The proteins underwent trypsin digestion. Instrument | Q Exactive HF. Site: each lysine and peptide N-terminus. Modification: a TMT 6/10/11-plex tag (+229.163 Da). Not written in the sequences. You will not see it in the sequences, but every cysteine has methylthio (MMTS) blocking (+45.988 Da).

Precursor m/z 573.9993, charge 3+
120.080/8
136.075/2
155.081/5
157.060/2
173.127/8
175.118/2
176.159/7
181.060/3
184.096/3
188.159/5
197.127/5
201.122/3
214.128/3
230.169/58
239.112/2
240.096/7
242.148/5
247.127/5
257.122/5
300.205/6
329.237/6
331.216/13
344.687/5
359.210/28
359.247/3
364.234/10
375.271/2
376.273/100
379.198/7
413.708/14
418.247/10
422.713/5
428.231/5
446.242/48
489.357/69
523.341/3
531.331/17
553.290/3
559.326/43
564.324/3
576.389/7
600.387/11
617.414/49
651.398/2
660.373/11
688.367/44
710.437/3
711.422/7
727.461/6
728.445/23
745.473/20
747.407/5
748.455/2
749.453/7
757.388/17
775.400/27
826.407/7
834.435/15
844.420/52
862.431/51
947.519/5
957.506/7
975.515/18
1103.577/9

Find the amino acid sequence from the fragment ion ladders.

The precursor at m/z 573.9993 with charge 3+ has a neutral mass of 1718.976 Da.

y ions: C-terminus first, starting mass water plus a proton (19.018):
y1 376.273: +357.255 = K(+229.16)
y2 489.357: +113.084 = L/I
y3 617.414: +128.057 = Q
y4 745.473: +128.059 = Q
Last y ion to whole peptide (MH+): 974.51 = a gap (residues unknown)

b ladder as read from the N-terminus, with a proton (1.007) as the base:
b1 359.210: +358.203 = E with the terminal +229.16
b2 446.242: +87.032 = S
b3 559.326: +113.084 = L/I
b4 688.367: +129.041 = E
b5 775.400: +87.033 = S
b6 862.431: +87.031 = S
b7 975.515: +113.084 = L/I
b8 1103.577: +128.062 = Q
MH+ less water exceeds the last b ion by 598.40, corresponding to a gap (residues unknown)

The peptide matched here is ESLESSLQQLK; its mass is calculated as 1718.982 Da. These steps cannot tell L from I.

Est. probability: 0.99
Labelled peaks: 376.27 y1+, 489.36 y2+, 617.41 y3+, 745.47 y4+, 359.21 b1+, 446.24 b2+, 559.33 b3+, 688.37 b4+, 775.40 b5+, 862.43 b6+, 975.52 b7+, 1103.58 b8+, 359.25 y1-NH3+, 600.39 y3-NH3+, 727.46 y4-H2O+, 728.45 y4-NH3+, 428.23 b2-H2O+, 757.39 b5-H2O+, 844.42 b6-H2O+, 957.51 b7-H2O+, 331.22 a1+, 418.25 a2+, 531.33 a3+, 660.37 a4+, 747.41 a5+, 834.44 a6+, 947.52 a7+, 173.13 internal SL-CO, 201.12 internal SL, 242.15 internal LQ, 257.12 internal QQ, 230.17 whole tag